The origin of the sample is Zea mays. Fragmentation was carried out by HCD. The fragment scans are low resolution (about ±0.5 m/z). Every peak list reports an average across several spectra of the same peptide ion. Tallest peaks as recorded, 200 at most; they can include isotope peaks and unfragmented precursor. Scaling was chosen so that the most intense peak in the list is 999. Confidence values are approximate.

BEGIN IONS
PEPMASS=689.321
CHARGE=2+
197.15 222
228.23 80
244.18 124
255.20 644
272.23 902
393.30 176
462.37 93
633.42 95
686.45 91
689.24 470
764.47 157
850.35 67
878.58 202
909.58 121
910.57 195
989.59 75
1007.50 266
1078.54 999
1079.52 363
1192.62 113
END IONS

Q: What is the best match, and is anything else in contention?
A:
1. WLAENLEEMDK, probability 0.99

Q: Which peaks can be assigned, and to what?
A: 244.18 y2-H2O, 272.23 a2, 393.30 y3, 633.42 y5-H2O, 764.47 y6, 878.58 y7, 989.59 y8-H2O, 1007.50 y8, 1078.54 y9, 1079.52 y9 iso1